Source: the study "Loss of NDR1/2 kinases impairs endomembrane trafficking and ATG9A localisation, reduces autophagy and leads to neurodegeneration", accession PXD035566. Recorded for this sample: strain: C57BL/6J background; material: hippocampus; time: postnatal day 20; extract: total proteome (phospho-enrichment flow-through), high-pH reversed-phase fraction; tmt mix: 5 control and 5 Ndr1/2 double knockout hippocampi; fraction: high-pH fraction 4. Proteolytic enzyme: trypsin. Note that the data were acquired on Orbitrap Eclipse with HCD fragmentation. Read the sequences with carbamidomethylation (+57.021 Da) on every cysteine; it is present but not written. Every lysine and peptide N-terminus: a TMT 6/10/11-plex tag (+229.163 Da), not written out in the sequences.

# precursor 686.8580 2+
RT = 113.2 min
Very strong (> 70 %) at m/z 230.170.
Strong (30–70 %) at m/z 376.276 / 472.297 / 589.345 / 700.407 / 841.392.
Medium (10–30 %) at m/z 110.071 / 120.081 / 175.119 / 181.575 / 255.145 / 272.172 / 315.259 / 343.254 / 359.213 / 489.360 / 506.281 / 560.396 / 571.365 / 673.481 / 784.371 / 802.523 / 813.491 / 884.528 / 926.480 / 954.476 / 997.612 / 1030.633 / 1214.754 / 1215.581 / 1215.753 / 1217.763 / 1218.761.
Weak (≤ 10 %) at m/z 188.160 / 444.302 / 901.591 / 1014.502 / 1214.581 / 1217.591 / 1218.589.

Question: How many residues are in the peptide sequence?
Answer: 9 residues in total.

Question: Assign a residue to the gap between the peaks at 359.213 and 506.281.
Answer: That is a gap of 147.068, so it matches phenylalanine (F) (residue mass 147.068).

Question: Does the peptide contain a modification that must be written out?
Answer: Nope.

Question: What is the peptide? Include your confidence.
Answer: EFYDGLFPR
Reliability: confident, 99%

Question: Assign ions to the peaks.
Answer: 175.119 (y1); 272.172 (y2); 589.345 (y5); 1014.502 (y8); 359.213 (b1); 506.281 (b2); 784.371 (b4); 841.392 (b5); 954.476 (b6); 255.145 (y2-NH3); 926.480 (a6); 120.081 (F immonium); 230.170 (tag ion)
Likely interfering peptide: LEVELALK, 2+, precursor 686.94. Ions: 376.276 (y1); 472.297 (b2); 489.360 (y2); 560.396 (y3); 571.365 (b3); 673.481 (y4); 700.407 (b4); 802.523 (y5); 813.491 (b5); 884.528 (b6); 901.591 (y6); 997.612 (b7); 1030.633 (y7)